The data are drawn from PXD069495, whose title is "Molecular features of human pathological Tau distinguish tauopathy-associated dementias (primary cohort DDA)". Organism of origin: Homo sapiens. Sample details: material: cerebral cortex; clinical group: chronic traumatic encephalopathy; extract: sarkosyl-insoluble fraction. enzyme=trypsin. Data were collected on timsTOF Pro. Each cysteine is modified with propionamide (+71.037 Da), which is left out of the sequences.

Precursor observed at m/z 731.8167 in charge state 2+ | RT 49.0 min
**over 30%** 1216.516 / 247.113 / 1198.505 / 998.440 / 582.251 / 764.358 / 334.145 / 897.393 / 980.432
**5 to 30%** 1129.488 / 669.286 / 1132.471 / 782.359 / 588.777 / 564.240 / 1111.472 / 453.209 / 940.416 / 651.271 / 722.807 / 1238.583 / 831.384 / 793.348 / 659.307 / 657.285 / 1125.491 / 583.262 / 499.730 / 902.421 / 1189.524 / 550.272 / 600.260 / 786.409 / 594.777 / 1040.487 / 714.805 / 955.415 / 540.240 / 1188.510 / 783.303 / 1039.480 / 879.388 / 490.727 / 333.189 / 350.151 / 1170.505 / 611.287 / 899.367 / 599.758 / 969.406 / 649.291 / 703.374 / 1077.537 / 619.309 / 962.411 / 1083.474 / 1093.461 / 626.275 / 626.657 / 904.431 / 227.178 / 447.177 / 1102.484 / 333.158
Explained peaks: y2 247.11 | y3 334.15 | b4 453.21 | b5 582.25 | b6 669.29 | b7 782.36 | b8 897.39 | b9 998.44 | b9^2+ 499.73 | b10 1129.49 | b11 1216.52 | b12^2+ 657.29 | y4-18 447.18 | b5-18 564.24 | b6-18 651.27 | b7-18 764.36 | b8-18 879.39 | b9-18 980.43 | b9-18^2+ 490.73 | b10-18 1111.47 | b11-18 1198.51 | b11-18^2+ 599.76 | p-18^2+ 722.81 | b11-18^2+ M+1 600.26
Proposed sequence: ESVHESIDTMSPM
Reliability: secure, 99%
Modified residues: none
Monoisotopic mass: 1461.6116 Da
Share of listed intensity explained: 66%
Bonds covered: 9 of 12
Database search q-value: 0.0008
Protein: Microtubule-associated protein 2 (MAP2, P11137)
Location: 600-612
Species: Homo sapiens
Cleavage: one end was not made by the enzyme
Order not shown by the fragments: E1-H4